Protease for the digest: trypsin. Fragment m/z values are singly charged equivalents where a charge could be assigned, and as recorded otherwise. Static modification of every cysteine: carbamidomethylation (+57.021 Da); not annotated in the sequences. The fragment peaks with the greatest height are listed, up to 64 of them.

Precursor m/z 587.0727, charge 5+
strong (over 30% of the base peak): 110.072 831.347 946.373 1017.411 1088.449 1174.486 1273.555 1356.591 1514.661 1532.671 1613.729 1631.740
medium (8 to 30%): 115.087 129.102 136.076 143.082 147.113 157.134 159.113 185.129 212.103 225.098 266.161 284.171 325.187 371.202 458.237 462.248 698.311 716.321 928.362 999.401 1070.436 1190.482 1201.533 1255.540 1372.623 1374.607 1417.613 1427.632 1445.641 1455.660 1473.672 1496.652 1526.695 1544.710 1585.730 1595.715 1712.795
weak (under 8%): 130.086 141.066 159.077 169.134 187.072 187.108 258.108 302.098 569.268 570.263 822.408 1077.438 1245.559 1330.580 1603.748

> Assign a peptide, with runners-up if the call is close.
VPNIHGSSNDHDVTASVLAADDEESSHK 0.99

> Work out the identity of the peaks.
imm(H) = 110.072; int(AA-CO) = 115.087; y1-H2O = 129.102; y1-NH3 = 130.086; int(AS-H2O) = 141.066; int(AA) = 143.082; y1 = 147.113; int(LA-CO) = 157.134; int(AS) = 159.077; int(SV-CO) = 159.113; a2 = 169.134; int(LA) = 185.129; int(AD) = 187.072; int(SV) = 187.108; int(PN) = 212.103; int(SH) = 225.098; int(AAD) = 258.108; y2-H2O = 266.161; y2 = 284.171; int(ADD) = 302.098; int(PNI) = 325.187; y3 = 371.202; y4 = 458.237; int(PNIH) = 462.248; y5-H2O = 569.268; y6-H2O = 698.311; y6 = 716.321; y7 = 831.347; y8-H2O = 928.362; y8 = 946.373; y9-H2O = 999.401; y9 = 1017.411; y10-H2O = 1070.436; y10 = 1088.449; y11 = 1201.533; a12 = 1245.559; b12-H2O = 1255.540; b12 = 1273.555; b13 = 1372.623; b14-H2O = 1455.660; b14 = 1473.672; b15-H2O = 1526.695; b15 = 1544.710; a16 = 1603.748; b16-H2O = 1613.729; b16 = 1631.740; b17-H2O = 1712.795

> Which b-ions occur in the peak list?
b12, b13, b14, b15 and b16.